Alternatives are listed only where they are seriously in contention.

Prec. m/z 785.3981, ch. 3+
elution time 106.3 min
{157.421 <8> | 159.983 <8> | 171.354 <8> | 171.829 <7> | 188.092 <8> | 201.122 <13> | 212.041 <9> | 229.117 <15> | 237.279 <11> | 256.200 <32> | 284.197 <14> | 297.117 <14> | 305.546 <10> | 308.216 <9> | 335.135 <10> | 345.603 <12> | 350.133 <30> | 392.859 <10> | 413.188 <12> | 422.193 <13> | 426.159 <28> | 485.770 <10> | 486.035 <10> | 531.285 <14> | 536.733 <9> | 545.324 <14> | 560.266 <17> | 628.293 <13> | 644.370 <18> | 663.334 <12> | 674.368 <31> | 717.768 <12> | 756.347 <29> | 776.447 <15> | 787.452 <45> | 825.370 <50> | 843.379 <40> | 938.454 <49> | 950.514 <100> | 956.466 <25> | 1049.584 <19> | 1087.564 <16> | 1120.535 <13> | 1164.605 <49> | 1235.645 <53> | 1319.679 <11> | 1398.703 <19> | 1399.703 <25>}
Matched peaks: y(5) (545.32); y(6) (674.37); y(7) (787.45); y(8) (950.51); y(9) (1049.58); y(10) (1164.61); y(11) (1235.65); y(12) (1398.70); b(2) (284.20); b(5) (628.29); b(6) (756.35); b(7) (843.38); b(8) (956.47); b(7)-H2O (825.37); b(8)-H2O (938.45); a(2) (256.20); int(SL) (201.12); int(YAD) (350.13); y(12) M+1 (1399.70)
Call: (+57.02)-IINDDQSLYADVYLEDGLIK
Match probability: 60%
Could also be: none close
Neutral mass: 2353.172 Da

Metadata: The origin of the sample is Homo sapiens. Digest: trypsin. Tandem mass spectra were obtained on Orbitrap Fusion Lumos by means of HCD fragmentation.